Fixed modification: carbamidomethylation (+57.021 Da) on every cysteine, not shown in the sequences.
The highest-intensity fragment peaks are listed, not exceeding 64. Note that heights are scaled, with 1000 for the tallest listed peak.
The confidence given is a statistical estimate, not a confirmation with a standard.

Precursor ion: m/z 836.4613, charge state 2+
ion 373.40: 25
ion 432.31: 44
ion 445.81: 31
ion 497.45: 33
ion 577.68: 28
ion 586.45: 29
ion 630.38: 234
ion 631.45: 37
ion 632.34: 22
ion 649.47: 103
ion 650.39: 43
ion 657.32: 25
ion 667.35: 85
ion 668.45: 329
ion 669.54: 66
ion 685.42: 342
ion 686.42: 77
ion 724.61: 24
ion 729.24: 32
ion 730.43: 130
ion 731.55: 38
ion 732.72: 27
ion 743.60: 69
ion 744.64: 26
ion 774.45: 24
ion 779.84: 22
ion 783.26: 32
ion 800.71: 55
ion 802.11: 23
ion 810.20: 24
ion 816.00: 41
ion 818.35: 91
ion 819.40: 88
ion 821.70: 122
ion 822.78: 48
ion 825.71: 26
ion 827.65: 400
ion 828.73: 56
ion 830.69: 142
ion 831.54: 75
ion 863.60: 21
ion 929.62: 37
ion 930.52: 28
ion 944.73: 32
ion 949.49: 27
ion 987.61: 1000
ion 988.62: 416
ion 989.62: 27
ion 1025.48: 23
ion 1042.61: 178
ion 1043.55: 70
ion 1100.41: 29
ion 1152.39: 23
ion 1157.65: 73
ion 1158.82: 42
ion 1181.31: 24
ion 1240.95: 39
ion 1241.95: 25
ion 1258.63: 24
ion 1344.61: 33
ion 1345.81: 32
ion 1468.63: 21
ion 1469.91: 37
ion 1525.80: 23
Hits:
  LVNSTGIPFLPTPMGK	0.99
Mods: none
Formula: C77H126N18O21S
Bonds covered: 8 of 15
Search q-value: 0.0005
Measured neutral mass: 1670.908 Da
Stretches of unproven order: L1-V2, N3-T5, G6-I7, P11-T12, P13-G15
Ions assigned: 432.31 is y4, 630.38 is y6, 743.60 is y7, 445.81 is y8²⁺, 987.61 is y9, 1157.65 is y11, 730.43 is y14²⁺, 685.42 is b7, 929.62 is b9, 1042.61 is b10, 1525.80 is b15, 497.45 is b5-H2O, 667.35 is b7-H2O, 668.45 is b7-NH3, 827.65 is precursor-H2O²⁺, 631.45 is y6 iso1, 669.54 is b7-NH3 iso1, 686.42 is b7 iso1, 744.64 is y7 iso1, 988.62 is y9 iso1, 1043.55 is b10 iso1, 1158.82 is y11 iso1

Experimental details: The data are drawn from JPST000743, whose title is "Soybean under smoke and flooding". Sample conditions: organism: Glycine max. Protease used: trypsin. Mass spectrometer used: LTQ Orbitrap. Fragment tolerance: 0.5 m/z.